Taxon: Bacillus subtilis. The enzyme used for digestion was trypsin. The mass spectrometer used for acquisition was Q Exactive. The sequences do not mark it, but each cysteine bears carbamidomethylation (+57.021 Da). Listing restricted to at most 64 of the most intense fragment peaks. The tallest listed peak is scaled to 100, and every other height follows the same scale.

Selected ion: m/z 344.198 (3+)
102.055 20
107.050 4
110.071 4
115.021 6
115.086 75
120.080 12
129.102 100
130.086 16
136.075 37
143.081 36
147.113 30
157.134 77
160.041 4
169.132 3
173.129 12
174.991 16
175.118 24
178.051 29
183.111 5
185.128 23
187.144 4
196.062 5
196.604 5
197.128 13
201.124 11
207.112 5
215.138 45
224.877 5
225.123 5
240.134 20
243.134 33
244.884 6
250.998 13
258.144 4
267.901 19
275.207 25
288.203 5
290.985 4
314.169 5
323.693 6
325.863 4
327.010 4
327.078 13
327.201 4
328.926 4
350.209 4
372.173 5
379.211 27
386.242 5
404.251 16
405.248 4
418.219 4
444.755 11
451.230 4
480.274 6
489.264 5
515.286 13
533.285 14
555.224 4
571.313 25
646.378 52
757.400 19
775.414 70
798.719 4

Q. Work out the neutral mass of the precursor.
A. With 1.00728 as the proton mass, (m/z − 1.00728) × 3 = 1029.572 Da.

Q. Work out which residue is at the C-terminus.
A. Residue: lysine (K).

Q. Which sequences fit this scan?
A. AAIELEEKK
Confidence in the match: confident

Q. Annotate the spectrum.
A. 102.055 = E immonium, 115.086 = a2, 129.102 = y1-H2O, 130.086 = y1-NH3, 143.081 = b2, 147.113 = y1, 258.144 = y4-H2O++, 275.207 = y2, 314.169 = int. AIE, 323.693 = y5++, 379.211 = y6-H2O++, 386.242 = y3-H2O, 404.251 = y3, 444.755 = y7++, 480.274 = y8++, 515.286 = y4-H2O, 533.285 = y4, 646.378 = y5, 757.400 = y6-H2O, 775.414 = y6

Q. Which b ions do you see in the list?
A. b2.

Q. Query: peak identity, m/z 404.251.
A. Ion y3 is the peak at m/z 404.251: the last 3 residues (EKK), charge 1+.

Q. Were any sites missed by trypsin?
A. 1 skipped, after K8.

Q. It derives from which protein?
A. SPbeta prophage-derived stress response protein SCP1 (yorD, P68575), residues 66 to 74.